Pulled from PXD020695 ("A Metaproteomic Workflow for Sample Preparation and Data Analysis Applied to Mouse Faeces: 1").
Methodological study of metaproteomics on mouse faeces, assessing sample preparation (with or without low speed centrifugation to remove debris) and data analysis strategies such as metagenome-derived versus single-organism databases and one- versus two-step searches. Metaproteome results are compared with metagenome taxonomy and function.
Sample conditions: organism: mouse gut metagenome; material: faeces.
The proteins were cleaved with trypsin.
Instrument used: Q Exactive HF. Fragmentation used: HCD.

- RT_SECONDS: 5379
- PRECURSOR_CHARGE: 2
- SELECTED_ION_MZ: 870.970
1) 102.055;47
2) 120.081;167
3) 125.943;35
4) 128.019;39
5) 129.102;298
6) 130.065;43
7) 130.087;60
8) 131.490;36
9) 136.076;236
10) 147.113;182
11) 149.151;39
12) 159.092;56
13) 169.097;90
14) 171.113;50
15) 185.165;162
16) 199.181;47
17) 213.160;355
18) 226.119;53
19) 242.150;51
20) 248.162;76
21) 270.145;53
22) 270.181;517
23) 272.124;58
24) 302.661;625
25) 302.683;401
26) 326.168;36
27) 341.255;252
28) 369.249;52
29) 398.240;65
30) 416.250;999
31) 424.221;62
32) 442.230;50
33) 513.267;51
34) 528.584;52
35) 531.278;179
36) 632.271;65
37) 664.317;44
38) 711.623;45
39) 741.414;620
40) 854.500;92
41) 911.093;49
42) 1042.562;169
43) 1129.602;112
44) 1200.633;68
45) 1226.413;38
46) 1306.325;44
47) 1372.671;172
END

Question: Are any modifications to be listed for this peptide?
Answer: No modifications to list.

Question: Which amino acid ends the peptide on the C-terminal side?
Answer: K = lysine.

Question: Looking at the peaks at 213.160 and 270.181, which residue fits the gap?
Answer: Here the gap is 57.021, a match for glycine (G) with its residue mass of 57.021.

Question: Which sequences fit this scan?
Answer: VLGVGDASGMLPIDPATK
Probability: 99%

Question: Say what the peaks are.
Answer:
129.102 → y1-H2O+
130.087 → y1-NH3+
147.113 → y1+
169.097 → int. PA
171.113 → int. LG
185.165 → a2+
213.160 → b2+
248.162 → y2+
270.145 → int. PAT
270.181 → b3+
272.124 → int. VGD
341.255 → a4+
369.249 → b4+
398.240 → y4-H2O+
416.250 → y4+
513.267 → y5-H2O+
531.278 → y5+
741.414 → y7+
854.500 → y8+
1042.562 → y10+
1129.602 → y11+
1200.633 → y12+
1372.671 → y14+

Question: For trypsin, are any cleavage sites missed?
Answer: Zero.

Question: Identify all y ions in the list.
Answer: y1, y2, y4, y5, y7, y8, y10, y11, y12 and y14.